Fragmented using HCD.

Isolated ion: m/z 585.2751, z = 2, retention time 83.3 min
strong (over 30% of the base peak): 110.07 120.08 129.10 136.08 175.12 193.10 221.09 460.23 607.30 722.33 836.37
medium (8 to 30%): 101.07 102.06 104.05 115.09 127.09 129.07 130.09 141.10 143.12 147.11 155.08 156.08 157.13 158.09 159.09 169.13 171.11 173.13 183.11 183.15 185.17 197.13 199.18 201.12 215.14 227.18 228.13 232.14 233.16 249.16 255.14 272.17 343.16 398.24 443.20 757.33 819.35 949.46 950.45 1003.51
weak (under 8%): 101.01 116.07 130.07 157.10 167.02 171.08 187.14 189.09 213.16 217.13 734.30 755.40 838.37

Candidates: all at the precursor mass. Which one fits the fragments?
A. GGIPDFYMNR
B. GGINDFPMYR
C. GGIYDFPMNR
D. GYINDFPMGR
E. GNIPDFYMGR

Answer: D
b and y ions matched to peaks: 2 for A, 2 for B, 2 for C, 8 for D and 3 for E.

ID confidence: 0.99
Ions assigned: 104.05: immonium M; 120.08: immonium F; 136.08: immonium Y; 158.09: y1-NH3+; 175.12: y1+; 193.10: a2+; 221.09: b2+; 228.13: internal-IN; 232.14: y2+; 343.16: internal-IND; 443.20: y4-NH3+; 460.23: y4+; 607.30: y5+; 722.33: y6+; 819.35: y7-NH3+; 836.37: y7+; 949.46: y8+